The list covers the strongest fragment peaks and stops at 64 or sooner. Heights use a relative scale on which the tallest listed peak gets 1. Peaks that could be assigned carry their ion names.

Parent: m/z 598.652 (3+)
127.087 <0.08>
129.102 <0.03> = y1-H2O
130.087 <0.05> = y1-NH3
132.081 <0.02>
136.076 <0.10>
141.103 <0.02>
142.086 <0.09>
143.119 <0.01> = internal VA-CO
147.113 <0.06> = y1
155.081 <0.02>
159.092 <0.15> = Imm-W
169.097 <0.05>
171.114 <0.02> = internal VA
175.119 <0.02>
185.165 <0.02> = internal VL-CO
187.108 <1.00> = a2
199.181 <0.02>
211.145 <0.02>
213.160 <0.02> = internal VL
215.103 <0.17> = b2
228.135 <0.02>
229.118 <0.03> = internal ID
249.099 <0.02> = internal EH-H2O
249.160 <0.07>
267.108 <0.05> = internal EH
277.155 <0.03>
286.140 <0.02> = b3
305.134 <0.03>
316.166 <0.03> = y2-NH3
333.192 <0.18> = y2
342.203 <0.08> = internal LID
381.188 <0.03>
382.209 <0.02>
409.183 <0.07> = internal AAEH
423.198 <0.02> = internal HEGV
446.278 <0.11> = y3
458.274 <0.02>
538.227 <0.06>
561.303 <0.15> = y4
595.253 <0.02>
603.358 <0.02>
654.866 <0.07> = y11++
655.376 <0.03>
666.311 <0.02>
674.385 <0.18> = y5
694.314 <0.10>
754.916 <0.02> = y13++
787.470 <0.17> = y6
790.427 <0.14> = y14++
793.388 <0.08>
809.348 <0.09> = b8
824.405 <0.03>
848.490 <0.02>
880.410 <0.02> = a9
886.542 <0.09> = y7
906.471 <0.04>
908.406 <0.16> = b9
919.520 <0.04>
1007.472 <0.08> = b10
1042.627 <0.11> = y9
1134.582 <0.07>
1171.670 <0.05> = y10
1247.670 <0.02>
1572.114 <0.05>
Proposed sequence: DVAAEHEGVVLIDLWK
Match confidence: firm
Formula: C82H128N20O25
Intensity explained: 73%
Cleavages seen: 13 of 15
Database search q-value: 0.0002
Source protein: SGNH hydrolase-type esterase domain-containing protein (BJF96_g4579, A0A2J8FG89)
Species: Verticillium dahliae
Order taken from the database: D1-V2, A4-E5

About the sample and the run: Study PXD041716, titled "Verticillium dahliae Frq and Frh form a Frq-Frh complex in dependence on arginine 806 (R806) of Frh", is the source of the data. Material from Verticillium dahliae JR2 was analysed. The enzyme used for digestion was trypsin. Mass spectrometer: Q Exactive HF. Fragments with a clear isotope pattern were recalculated as singly charged ions.